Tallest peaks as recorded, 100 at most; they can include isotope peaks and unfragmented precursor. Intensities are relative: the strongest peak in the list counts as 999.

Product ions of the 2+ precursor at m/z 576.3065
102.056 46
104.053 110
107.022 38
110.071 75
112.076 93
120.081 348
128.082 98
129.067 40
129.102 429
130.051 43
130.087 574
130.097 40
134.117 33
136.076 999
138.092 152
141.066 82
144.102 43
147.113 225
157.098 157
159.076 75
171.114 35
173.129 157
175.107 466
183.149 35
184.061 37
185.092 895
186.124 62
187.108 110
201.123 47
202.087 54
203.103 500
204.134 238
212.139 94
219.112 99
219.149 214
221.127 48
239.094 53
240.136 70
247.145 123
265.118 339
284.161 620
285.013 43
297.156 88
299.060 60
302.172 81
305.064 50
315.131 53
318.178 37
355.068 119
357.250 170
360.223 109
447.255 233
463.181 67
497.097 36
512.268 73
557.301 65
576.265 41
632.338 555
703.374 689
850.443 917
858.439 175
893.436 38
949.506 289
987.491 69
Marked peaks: 147.113 -> y1 +K, 204.134 -> y2 +G, 360.223 -> y4 +GV, 447.255 -> y5 +S, 632.338 -> y7 +GQ, 703.374 -> y8 +A, 850.443 -> y9 +F, 949.506 -> y10 +V, 203.103 -> b2 +TT, 302.172 -> b3 +V, 129.102 -> y1-H2O, 130.087 -> y1-NH3, 186.124 -> y2-H2O, 187.108 -> y2-NH3, 557.301 -> y6-H2O, 185.092 -> b2-H2O, 284.161 -> b3-H2O, 987.491 -> b11-H2O, 175.107 -> a2, 129.067 -> internal AG, 157.098 -> internal GV, 173.129 -> internal TV-CO, 201.123 -> internal TV, 219.112 -> internal FA, 219.149 -> internal VF-CO, 247.145 -> internal VF, 120.081 -> F immonium
Best match: TTVFAGQSGVGK, near certain, 99%
Modified residues: none
Calculated mass: 1150.5982 Da
Mass error: +0.2 ppm
Explained intensity: 69%
From protein: Small ribosomal subunit biogenesis GTPase RsgA (rsgA, O34530)
Neutral mass: 1150.598 Da
Order not shown by the fragments: G6-Q7, G9-V10

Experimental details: Biological source: Bacillus subtilis subsp. subtilis str. 168. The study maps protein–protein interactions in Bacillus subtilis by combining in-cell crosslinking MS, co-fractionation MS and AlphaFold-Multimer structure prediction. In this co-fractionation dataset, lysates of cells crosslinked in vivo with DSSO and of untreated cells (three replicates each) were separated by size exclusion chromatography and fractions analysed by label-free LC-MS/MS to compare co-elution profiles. Experimental condition: strain: 168. Cleavage enzyme: trypsin. MS/MS acquired on Q Exactive.